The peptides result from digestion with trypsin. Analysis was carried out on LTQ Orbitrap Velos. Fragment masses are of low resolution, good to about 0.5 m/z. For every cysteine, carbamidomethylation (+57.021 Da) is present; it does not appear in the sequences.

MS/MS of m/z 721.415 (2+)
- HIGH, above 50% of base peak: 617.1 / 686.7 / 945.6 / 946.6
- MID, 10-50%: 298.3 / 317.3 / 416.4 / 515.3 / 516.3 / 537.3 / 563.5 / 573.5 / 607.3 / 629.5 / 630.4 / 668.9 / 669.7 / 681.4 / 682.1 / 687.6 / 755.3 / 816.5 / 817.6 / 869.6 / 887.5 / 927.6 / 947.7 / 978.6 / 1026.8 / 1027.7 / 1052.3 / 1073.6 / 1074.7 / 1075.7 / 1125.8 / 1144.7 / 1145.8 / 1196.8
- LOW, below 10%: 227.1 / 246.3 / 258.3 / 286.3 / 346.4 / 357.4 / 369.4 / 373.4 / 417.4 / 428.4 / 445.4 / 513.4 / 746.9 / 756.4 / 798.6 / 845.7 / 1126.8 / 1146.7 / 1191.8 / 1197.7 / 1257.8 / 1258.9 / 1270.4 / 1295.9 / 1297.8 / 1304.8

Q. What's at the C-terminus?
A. Lysine, K.

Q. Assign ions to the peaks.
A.
* 246.3 = y2 +VK
* 317.3 = y3 +A
* 416.4 = y4 +V
* 515.3 = y5 +V
* 630.4 = y6 +D
* 816.5 = y8 +EG
* 945.6 = y9 +E
* 1073.6 = y10 +K
* 1144.7 = y11 +A
* 1257.8 = y12 +I
* 629.5 = y12²⁺
* 298.3 = b3 +ALI
* 927.6 = b9
* 1026.8 = b10 +V
* 1125.8 = b11 +V
* 563.5 = b11²⁺
* 1196.8 = b12 +A
* 1295.9 = b13 +V
* 798.6 = y8-H2O
* 369.4 = b4 or b7-H2O²⁺
* 417.4 = y4 isotope
* 516.3 = y5 isotope
* 817.6 = y8 isotope
* 946.6 = y9 isotope
* 1027.7 = b10 isotope
* 1074.7 = y10 isotope
* 1145.8 = y11 isotope
* 1197.7 = b12 isotope
* 1258.9 = y12 isotope

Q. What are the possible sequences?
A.
* ALIAKEEGDVVAVK	confident

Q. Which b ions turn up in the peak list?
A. b3, b9, b10, b11, b12 and b13.

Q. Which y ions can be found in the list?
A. y2, y3, y4, y5, y6, y8, y9, y10, y11 and y12.